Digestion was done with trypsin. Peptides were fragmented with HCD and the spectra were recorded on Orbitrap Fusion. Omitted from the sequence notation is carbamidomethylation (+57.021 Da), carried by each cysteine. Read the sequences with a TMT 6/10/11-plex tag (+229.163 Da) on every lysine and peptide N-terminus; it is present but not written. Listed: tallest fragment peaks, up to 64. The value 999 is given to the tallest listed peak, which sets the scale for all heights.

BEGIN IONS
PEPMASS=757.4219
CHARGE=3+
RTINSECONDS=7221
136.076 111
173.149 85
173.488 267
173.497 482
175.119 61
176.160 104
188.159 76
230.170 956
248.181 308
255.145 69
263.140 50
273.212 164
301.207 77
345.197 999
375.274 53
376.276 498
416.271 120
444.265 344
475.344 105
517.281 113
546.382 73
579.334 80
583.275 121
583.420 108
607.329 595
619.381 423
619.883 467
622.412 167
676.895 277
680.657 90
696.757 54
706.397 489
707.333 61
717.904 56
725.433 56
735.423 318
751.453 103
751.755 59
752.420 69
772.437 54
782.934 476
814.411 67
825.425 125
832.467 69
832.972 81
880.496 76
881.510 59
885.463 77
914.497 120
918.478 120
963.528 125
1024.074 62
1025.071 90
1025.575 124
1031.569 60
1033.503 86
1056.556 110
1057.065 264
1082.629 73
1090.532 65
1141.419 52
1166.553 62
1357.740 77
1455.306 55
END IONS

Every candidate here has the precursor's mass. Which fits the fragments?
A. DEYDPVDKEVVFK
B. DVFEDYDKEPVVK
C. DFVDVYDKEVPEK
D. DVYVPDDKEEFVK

D. For the b and y ions, the match counts are 4 for A, 5 for B, 3 for C and 16 for D.

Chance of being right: 0.99
Fragment matches: 376.276 y1, 475.344 y2, 622.412 y3, 751.453 y4, 880.496 y5, 619.381 y6(2+), 676.895 y7(2+), 782.934 y9(2+), 832.467 y10(2+), 963.528 y12(2+), 345.197 b1, 444.265 b2, 607.329 b3, 706.397 b4, 918.478 b6, 1033.503 b7, 416.271 a2, 579.334 a3, 263.140 int(VY), 814.411 int(PDDKE), 136.076 Imm-Y, 230.170 tag ion, 619.883 y6(2+) iso1, 832.972 y10(2+) iso1